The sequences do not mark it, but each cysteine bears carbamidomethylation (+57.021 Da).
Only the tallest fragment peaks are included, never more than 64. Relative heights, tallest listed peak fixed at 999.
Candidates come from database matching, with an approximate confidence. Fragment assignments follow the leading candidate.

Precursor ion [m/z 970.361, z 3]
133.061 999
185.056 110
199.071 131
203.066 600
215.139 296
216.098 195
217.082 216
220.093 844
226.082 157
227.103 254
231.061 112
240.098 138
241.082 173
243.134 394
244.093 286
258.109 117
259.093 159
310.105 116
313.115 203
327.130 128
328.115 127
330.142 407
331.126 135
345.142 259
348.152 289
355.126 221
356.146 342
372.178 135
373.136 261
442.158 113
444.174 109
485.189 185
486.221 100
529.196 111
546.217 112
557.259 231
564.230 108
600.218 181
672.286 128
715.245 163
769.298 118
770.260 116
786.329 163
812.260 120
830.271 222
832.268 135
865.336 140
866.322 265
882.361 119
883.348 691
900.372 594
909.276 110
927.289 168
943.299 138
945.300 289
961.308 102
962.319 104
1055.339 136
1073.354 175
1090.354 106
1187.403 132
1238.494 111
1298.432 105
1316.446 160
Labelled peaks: no ion series assigned
Top candidate: no confident match

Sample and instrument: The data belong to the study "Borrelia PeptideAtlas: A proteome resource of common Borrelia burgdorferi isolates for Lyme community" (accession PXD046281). The analysed material came from Borreliella burgdorferi. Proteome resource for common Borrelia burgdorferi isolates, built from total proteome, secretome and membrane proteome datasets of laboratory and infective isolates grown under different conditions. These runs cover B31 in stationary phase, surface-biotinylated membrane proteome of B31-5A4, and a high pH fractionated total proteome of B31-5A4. Sample details: run type: fraction series; strain: B31-5A4; extract: total proteome, high pH reversed-phase fractionation; fraction: fraction 3.